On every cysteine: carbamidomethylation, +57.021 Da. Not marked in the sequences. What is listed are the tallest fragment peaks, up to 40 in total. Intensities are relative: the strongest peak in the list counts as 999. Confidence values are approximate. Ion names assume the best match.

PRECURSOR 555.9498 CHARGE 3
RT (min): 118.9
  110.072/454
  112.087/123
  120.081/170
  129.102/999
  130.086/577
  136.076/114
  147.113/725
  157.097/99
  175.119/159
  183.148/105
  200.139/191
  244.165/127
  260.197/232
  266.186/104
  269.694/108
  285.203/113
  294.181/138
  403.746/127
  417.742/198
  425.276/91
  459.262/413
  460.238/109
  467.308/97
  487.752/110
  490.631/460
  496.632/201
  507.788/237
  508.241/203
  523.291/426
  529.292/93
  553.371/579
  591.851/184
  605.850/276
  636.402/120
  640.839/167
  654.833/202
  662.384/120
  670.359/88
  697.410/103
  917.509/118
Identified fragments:
110.072,imm(H)
112.087,imm(R-NH3)
129.102,y(1)-H2O
130.086,y(1)-NH3
147.113,y(1)
260.197,y(2)
285.203,b(2)
294.181,internal-PPV
417.742,b(7)-H3PO4++
467.308,b(4)-H3PO4
508.241,b(8)-H3PO4++
523.291,prec-H3PO4+++
553.371,y(5)
636.402,y(6)-H3PO4
654.833,b(11)-H3PO4++
697.410,b(6)-H3PO4
Best hit: RKS[+79.9663]LVMHT[+79.9663]PPVLK (99%)
Modifications: phosphorylation on S3 and phosphorylation on T8
Molecular formula: C68H122N20O22P2S
Calculated mass: 1664.8239 Da
Error: +2.2 ppm
Explained intensity: 57%
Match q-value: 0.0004
From protein: Proliferation marker protein Ki-67 (MKI67, P46013)
Position in protein: 536-548
Species: Homo sapiens
Measured neutral mass: 1664.828 Da

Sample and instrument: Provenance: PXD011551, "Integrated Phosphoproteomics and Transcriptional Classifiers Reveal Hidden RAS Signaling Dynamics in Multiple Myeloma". The sample was prepared from Homo sapiens. Sample conditions: health: multiple myeloma; strain: MM.1S; extract: phosphopeptide enrichment (Fe3+-IMAC). The proteins underwent trypsin digestion. MS instrument: Q Exactive Plus | fragmentation: HCD.